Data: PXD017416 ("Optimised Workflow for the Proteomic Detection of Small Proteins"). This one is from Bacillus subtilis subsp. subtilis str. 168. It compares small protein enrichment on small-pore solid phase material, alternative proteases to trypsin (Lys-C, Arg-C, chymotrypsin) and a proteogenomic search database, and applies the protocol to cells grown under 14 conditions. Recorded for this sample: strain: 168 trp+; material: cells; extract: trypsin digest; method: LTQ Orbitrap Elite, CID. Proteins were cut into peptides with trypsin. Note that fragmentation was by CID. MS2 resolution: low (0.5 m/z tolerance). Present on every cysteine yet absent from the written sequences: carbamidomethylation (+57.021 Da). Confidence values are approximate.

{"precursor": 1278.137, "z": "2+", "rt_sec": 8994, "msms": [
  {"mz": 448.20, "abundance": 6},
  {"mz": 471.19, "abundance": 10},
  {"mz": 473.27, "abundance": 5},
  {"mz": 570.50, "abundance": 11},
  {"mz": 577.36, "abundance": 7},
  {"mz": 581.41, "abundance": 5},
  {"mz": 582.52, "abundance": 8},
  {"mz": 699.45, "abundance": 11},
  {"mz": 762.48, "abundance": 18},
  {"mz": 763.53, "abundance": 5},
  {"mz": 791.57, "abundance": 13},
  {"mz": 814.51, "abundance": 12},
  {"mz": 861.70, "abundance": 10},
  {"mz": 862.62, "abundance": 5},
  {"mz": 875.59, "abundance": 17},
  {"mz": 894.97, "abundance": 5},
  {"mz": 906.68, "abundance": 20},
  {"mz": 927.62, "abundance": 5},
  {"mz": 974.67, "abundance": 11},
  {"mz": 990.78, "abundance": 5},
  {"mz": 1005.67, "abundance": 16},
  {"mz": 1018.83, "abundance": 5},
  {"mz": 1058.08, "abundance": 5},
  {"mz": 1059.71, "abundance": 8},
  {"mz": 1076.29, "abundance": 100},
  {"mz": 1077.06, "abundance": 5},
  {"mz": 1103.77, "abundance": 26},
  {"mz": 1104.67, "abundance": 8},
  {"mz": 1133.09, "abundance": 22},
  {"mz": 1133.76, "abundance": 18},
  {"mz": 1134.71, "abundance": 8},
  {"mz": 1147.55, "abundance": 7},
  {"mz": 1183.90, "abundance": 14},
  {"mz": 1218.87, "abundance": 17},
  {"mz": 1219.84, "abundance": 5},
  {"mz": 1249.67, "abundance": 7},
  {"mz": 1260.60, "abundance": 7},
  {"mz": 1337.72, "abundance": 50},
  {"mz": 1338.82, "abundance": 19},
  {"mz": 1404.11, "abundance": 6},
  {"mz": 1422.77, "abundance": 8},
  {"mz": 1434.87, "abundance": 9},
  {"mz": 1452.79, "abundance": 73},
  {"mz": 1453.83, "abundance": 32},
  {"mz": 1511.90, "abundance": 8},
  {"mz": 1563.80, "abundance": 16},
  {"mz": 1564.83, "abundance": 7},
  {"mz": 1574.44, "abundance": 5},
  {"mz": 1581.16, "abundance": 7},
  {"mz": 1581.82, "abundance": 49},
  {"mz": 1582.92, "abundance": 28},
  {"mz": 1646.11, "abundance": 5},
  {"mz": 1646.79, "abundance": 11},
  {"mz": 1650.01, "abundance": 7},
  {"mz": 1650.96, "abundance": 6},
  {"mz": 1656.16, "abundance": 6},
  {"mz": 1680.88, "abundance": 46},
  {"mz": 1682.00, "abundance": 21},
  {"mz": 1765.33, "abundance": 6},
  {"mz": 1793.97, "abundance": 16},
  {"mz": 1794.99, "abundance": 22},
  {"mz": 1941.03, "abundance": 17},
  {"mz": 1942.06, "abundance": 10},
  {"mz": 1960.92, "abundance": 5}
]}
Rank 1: YQIPLFIVEN[Deamidated]GFGAVDTLEEDGK, 98%
PTMs: deamidation on N10; Chemical formula: C117H175N25O39; Bond coverage: 12 of 22; Protein: Aryl-phospho-beta-D-glucosidase BglA (bglA, P42973); Precursor neutral mass: 2554.259 Da
Identified fragments: 448.20 = y4 | 577.36 = y5 | 762.48 = b6 | 763.53 = b6+i | 791.57 = y7 or y15(2+) | 875.59 = b7 | 906.68 = y8 | 974.67 = b8 | 1005.67 = y9 | 1059.71 = y10-17 | 1076.29 = y20(2+) | 1103.77 = b9 | 1104.67 = b9+i | 1133.76 = y11 | 1134.71 = y11+i | 1218.87 = b10 | 1219.84 = b10+i | 1337.72 = y13 | 1338.82 = y13+i | 1422.77 = b12 | 1452.79 = y14 | 1453.83 = y14+i | 1563.80 = y15-18 | 1581.82 = y15 | 1582.92 = y15+i | 1650.01 = b15 | 1650.96 = b15+i | 1680.88 = y16 | 1682.00 = y16+i | 1793.97 = y17 | 1794.99 = y17+i | 1941.03 = y18 | 1942.06 = y18+i